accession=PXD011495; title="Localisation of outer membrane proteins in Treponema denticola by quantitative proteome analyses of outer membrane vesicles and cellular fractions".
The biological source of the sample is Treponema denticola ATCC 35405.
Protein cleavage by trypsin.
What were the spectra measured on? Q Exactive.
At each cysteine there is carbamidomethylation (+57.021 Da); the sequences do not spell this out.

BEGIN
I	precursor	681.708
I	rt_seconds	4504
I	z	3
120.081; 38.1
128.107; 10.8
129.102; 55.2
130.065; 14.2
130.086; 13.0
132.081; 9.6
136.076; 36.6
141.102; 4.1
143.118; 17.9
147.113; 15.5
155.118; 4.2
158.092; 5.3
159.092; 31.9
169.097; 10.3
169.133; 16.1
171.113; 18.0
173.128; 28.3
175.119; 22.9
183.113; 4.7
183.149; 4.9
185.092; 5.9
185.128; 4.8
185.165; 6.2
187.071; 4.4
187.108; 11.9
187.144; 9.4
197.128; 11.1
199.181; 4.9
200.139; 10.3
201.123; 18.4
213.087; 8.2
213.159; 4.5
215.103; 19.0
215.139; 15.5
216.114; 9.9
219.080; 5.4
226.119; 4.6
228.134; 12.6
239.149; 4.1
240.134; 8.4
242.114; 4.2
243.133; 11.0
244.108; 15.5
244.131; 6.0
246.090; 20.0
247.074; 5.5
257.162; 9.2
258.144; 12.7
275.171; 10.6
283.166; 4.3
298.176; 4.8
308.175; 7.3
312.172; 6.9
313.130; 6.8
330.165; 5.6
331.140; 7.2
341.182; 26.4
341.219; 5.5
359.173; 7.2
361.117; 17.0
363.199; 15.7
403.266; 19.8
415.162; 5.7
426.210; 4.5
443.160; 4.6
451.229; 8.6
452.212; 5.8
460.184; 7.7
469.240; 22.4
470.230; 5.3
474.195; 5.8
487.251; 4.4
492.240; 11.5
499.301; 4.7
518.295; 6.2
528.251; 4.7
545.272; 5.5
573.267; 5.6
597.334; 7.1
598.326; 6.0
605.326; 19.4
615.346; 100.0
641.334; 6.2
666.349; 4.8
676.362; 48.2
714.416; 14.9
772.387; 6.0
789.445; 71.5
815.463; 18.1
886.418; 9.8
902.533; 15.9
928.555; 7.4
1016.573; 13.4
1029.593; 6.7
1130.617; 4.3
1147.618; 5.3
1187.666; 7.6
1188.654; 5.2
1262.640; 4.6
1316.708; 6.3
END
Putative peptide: LGIGWSLEGTTLTVPDKQK
Estimated probability: 0.99
Chemical formula: C92H151N23O29; Taxon: Treponema denticola; Order not shown by the fragments: L1-G2, I3-G4, W5-L7, G9-T10
Peak identities:
147.113 → y1
275.171 → y2
403.266 → y3
518.295 → y4
615.346 → y5
308.175 → y5(2+)
714.416 → y6
815.463 → y7
928.555 → y8
1029.593 → y9
1187.666 → y11
1316.708 → y12
171.113 → b2
341.219 → b4
129.102 → y1-H2O
130.086 → y1-NH3
257.162 → y2-H2O
258.144 → y2-NH3
597.334 → y5-H2O
598.326 → y5-NH3
143.118 → a2
228.134 → int(GIG)
298.176 → int(TVP)
313.130 → int(GWS-H2O)
330.165 → int(SLE)
331.140 → int(GWS)
341.182 → int(PDK)
469.240 → int(PDKQ)
159.092 → imm W